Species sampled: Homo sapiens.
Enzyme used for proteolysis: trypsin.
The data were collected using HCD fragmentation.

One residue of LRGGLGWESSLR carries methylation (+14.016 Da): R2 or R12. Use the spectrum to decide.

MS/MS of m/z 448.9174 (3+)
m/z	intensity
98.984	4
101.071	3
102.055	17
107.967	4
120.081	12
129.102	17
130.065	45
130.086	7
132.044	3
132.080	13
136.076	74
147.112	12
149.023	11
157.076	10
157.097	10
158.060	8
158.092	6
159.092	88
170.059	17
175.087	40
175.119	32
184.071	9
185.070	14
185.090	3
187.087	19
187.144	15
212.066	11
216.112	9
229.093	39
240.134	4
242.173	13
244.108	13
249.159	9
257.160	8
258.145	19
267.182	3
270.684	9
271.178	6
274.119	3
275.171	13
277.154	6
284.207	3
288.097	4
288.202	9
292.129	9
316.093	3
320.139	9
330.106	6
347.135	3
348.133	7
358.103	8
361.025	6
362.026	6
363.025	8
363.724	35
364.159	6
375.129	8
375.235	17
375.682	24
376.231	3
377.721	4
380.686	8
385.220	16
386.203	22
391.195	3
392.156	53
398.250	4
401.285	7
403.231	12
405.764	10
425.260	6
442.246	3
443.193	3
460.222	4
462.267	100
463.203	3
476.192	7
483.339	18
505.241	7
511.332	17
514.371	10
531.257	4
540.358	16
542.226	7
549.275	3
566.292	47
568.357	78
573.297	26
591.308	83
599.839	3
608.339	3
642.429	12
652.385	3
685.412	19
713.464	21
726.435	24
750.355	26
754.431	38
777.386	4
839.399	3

R2 carries the modification: LR[+14.0157]GGLGWESSLR. Compatible with y4 at 462.267, b6 at 568.357 and y5 at 591.308: R2. Not compatible: R12.

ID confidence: 99%
Annotated peaks:
mz,ion
462.267,y4
159.092,Imm-W
591.308,y5
568.357,b6
754.431,b7
175.119,y1
573.297,y5-H2O
726.435,a7
483.339,a5
375.235,y3
511.332,b5
102.055,Imm-E
540.358,a6
288.202,y2
380.686,y6-NH3^2
271.178,y2-NH3
158.092,y1-NH3
777.386,y6
377.721,b7^2
398.250,b4
442.246,b8^2
284.207,b2
267.182,b2-NH3